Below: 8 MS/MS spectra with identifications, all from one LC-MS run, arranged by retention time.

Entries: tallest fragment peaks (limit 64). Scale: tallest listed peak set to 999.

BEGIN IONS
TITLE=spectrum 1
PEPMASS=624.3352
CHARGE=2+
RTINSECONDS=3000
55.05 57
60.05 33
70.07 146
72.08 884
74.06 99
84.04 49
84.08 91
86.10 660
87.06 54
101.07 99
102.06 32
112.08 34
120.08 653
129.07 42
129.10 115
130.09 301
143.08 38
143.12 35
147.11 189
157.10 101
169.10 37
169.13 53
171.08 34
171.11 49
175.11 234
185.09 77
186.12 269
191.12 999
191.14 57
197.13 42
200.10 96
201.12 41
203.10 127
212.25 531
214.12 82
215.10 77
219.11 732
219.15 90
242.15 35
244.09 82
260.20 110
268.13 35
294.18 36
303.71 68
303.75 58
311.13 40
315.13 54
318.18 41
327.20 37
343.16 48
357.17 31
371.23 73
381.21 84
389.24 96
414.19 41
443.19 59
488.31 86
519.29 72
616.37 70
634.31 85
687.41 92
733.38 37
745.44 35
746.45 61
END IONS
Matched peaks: 147.11 = y1; 260.20 = y2; 389.24 = y3; 488.31 = y4; 616.37 = y5; 687.41 = y6; 219.11 = b2; 318.18 = b3; 129.10 = y1-18; 130.09 = y1-17; 371.23 = y3-18; 191.12 = a2; 200.10 = internal QA; 215.10 = internal VD; 244.09 = internal DQ; 315.13 = internal DQA; 343.16 = internal VDQ; 357.17 = internal QVE; 414.19 = internal VDQA; 443.19 = internal DQAQ; 72.08 = Imm-V; 84.04 = Imm-E-18; 84.08 = Imm-K-17; 86.10 = Imm-L/I; 101.07 = Imm-Q; 102.06 = Imm-E; 120.08 = Imm-F
Best match: AFVDQAQVELK (firm)
Calculated monoisotopic mass: 1246.6558 Da | Bonds covered: 8 of 10 | Neutral mass: 1246.656 Da

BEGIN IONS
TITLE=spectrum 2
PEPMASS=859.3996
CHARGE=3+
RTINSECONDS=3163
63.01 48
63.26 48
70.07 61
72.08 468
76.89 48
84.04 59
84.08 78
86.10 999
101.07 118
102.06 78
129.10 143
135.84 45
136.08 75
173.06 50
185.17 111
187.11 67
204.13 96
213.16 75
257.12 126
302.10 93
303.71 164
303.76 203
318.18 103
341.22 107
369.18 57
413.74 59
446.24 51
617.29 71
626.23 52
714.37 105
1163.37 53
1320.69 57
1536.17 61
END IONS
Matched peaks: 204.13 = y2; 318.18 = y3; 446.24 = y4; 617.29 = y6; 213.16 = b2; 341.22 = b3; 129.10 = y1-18; 187.11 = y2-17; 185.17 = a2; 173.06 = internal GD; 257.12 = internal QQ; 302.10 = internal GDE; 72.08 = Imm-V; 84.04 = Imm-E-18; 84.08 = Imm-K-17; 86.10 = Imm-L/I; 101.07 = Imm-Q; 102.06 = Imm-E; 136.08 = Imm-Y
Best match: LVQQGYNIGDEIDDVDANGNQNGK (good)
Calculated monoisotopic mass: 2575.1787 Da | Bonds covered: 6 of 23 | Taxon: Fructobacillus tropaeoli | Neutral mass: 2575.177 Da

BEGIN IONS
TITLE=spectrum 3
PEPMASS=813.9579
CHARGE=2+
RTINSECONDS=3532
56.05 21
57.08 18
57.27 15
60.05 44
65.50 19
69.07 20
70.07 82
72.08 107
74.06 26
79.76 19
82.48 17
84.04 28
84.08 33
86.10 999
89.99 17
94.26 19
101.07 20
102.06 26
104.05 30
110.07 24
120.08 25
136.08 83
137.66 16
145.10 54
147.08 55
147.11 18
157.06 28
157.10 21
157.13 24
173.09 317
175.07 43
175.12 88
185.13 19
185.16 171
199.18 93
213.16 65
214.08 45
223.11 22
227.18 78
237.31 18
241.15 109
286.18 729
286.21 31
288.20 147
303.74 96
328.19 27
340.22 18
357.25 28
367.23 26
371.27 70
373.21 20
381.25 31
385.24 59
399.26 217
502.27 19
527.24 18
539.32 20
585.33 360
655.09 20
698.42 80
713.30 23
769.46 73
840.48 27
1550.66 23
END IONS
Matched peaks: 175.12 = y1; 288.20 = y2; 585.33 = y5; 698.42 = y6; 769.46 = y7; 173.09 = b2; 286.18 = b3; 399.26 = b4; 381.25 = b4-18; 74.06 = a1; 145.10 = a2; 371.27 = a4; 147.08 = internal SS-28; 157.06 = internal SS-18; 157.13 = internal AI-28; 175.07 = internal SS; 185.13 = internal AI; 185.16 = internal IV-28; 199.18 = internal II-28; 213.16 = internal IV; 227.18 = internal II; 328.19 = internal IVD; 60.05 = Imm-S; 70.07 = Imm-P; 72.08 = Imm-V; 84.04 = Imm-E-18; 86.10 = Imm-L/I; 102.06 = Imm-E
Best match: TAIIVDSSAALPAEIR (firm)
Calculated monoisotopic mass: 1625.8988 Da | Bonds covered: 8 of 15 | Taxon: Fructobacillus tropaeoli | Neutral mass: 1625.901 Da

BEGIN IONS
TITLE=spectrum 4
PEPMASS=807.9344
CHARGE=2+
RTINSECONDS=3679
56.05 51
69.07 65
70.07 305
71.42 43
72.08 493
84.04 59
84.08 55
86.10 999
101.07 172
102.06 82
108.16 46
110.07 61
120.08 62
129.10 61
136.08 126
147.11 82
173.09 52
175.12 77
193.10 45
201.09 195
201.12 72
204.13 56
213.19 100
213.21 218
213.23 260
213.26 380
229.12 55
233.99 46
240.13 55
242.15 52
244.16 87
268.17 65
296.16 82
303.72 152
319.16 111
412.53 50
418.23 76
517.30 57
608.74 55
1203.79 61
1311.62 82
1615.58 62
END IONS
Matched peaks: 147.11 = y1; 204.13 = y2; 319.16 = y3; 418.23 = y4; 517.30 = y5; 201.09 = b2; 129.10 = y1-18; 296.16 = b3-18; 102.06 = a1; 173.09 = a2; 201.12 = internal DI-28; 229.12 = internal DI; 72.08 = Imm-V; 84.04 = Imm-E-18; 84.08 = Imm-K-17; 86.10 = Imm-L/I
Best match: EAIASGIEDIVVVDGK (good)
Calculated monoisotopic mass: 1613.8512 Da | Bonds covered: 6 of 15 | Taxon: Fructobacillus tropaeoli | Neutral mass: 1613.854 Da

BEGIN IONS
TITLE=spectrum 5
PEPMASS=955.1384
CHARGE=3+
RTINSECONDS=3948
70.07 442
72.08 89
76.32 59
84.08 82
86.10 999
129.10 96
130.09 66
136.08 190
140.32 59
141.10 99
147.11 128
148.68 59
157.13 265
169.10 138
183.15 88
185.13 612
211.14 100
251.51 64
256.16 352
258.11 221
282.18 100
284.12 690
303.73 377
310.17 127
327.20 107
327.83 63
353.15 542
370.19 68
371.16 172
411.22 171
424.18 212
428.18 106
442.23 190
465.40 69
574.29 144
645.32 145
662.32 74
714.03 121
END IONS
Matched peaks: 147.11 = y1; 310.17 = y2; 411.22 = y3; 574.29 = y4; 645.32 = y5; 185.13 = b2; 256.16 = b3; 327.20 = b4; 442.23 = b5; 129.10 = y1-18; 130.09 = y1-17; 157.13 = a2; 141.10 = internal PA-28; 169.10 = internal PA; 183.15 = internal LP-28; 211.14 = internal LP; 258.11 = internal AAD; 282.18 = internal LPA; 284.12 = internal ADP; 371.16 = internal PADS; 428.18 = internal PGASD; 70.07 = Imm-P; 84.08 = Imm-K-17; 86.10 = Imm-L/I; 136.08 = Imm-Y
Best match: ALAADPGASDTLPADSALANDPLAAYTYK (good)
Calculated monoisotopic mass: 2862.3923 Da | Bonds covered: 9 of 28 | Taxon: Fructobacillus tropaeoli | Neutral mass: 2862.393 Da

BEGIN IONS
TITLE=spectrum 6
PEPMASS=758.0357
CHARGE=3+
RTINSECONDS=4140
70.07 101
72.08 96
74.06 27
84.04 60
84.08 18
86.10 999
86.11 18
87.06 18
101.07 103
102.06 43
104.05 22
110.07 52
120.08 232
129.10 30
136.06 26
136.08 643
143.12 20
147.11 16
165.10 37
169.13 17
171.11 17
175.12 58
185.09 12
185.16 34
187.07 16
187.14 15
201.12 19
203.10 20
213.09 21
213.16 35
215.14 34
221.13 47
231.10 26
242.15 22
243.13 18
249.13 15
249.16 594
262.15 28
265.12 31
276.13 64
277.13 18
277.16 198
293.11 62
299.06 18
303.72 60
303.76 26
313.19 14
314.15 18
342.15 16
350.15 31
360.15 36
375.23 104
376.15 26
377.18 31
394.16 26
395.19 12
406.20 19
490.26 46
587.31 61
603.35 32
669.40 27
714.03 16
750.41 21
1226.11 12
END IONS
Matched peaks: 175.12 = y1; 262.15 = y2; 375.23 = y3; 490.26 = y4; 603.35 = y5; 750.41 = y6; 277.16 = b2; 406.20 = b3; 249.16 = a2; 185.09 = internal PD-28; 201.12 = internal IS; 203.10 = internal ET-28; 213.09 = internal PD; 231.10 = internal ET; 265.12 = internal YE-28; 276.13 = internal FQ; 293.11 = internal YE; 350.15 = internal PDH; 376.15 = internal YET-18; 377.18 = internal TFQ; 394.16 = internal YET; 70.07 = Imm-P; 74.06 = Imm-T; 84.04 = Imm-E-18; 86.10 = Imm-L/I; 101.07 = Imm-Q; 102.06 = Imm-E; 110.07 = Imm-H; 120.08 = Imm-F; 136.08 = Imm-Y
Best match: LYETFQPDHYDLFLDISR (good)
Calculated monoisotopic mass: 2271.0848 Da | Bonds covered: 8 of 17 | Neutral mass: 2271.085 Da

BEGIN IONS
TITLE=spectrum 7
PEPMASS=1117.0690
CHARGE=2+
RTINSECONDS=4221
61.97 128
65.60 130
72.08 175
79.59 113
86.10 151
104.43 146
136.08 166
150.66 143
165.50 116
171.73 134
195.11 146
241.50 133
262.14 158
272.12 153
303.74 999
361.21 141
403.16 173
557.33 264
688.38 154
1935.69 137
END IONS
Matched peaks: 262.14 = y2; 361.21 = y3; 557.33 = y5; 688.38 = y6; 272.12 = b3; 403.16 = b4; 72.08 = Imm-V; 86.10 = Imm-L/I; 136.08 = Imm-Y
Best match: VGDMVDYGGLLGTAPVMPVVDK (good)
Calculated monoisotopic mass: 2232.1170 Da | Bonds covered: 6 of 21 | Neutral mass: 2232.123 Da

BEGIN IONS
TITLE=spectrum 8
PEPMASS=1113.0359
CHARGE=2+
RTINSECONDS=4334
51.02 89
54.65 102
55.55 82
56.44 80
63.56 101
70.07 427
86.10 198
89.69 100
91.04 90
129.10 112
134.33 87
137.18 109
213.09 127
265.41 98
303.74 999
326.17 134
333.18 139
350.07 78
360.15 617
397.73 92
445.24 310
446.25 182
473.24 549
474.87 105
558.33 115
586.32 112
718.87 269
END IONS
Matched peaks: 333.18 = y3; 446.25 = y4; 326.17 = b3; 473.24 = b4; 586.32 = b5; 129.10 = y1-18; 445.24 = a4; 360.15 = internal PDF; 70.07 = Imm-P; 86.10 = Imm-L/I
Best match: IPDFLPQDDEAFVYELGEK (good)
Calculated monoisotopic mass: 2224.0576 Da | Bonds covered: 5 of 18 | Neutral mass: 2224.057 Da

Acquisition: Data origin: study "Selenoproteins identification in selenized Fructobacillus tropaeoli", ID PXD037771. The sample originates from Fructobacillus tropaeoli. Recorded for this sample: strain: CRL 2034; material: cell-free extract; medium: MRSf; time: 24 h growth; extract: size-exclusion chromatography selenium peak fraction, trypsin digest. Digestion enzyme: trypsin. Data were collected with HCD fragmentation on Q Exactive HF.